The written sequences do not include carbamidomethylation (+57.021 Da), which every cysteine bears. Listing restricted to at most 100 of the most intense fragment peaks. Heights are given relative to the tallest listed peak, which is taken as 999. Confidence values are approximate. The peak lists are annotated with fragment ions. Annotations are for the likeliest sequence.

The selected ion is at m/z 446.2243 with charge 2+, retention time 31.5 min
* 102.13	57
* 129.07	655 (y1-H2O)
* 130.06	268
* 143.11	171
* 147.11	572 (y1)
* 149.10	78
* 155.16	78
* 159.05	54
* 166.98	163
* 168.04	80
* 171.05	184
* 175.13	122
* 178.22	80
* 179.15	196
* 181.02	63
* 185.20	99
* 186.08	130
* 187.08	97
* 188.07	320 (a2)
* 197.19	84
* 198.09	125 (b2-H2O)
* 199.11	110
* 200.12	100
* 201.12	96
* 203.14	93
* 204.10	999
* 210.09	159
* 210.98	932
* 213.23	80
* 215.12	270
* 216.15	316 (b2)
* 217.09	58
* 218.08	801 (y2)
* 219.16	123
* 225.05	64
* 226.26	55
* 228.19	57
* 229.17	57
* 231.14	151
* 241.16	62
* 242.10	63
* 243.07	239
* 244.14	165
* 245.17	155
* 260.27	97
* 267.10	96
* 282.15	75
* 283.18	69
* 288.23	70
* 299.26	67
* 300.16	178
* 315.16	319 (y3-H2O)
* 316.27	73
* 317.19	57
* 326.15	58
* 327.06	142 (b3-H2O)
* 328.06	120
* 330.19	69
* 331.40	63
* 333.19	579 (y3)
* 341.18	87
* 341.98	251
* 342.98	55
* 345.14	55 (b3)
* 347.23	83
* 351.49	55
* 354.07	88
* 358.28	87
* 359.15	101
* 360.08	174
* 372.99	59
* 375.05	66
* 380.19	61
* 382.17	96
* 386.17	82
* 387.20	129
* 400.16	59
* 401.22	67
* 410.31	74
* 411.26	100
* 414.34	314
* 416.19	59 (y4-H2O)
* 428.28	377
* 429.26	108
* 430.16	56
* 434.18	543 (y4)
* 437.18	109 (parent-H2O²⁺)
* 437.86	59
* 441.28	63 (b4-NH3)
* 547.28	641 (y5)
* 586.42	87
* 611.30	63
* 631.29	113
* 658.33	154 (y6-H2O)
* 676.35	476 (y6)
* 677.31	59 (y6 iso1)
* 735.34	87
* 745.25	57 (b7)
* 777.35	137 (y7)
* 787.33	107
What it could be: {"NTEITDAK": 0.99}
Formula: C36H62N10O16
Calculated monoisotopic mass: 890.4345 Da
Precursor error: -0.5 ppm
Matched intensity: 37%
Cleavages seen: 7 of 7
From protein: Putative DNA-directed RNA polymerase beta subunit 5 (SPN3US_0241, G5DEY4)
Position in protein: 588-595
Order not fixed by the main ion series: none

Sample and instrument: Organism of origin: Salmonella phage SPN3US. Experimental condition: material: cells; medium: M9CA medium with glucose. The proteins had been digested by trypsin. Instrument of acquisition: Orbitrap Fusion Lumos. The fragment scans are low resolution (about ±0.5 m/z).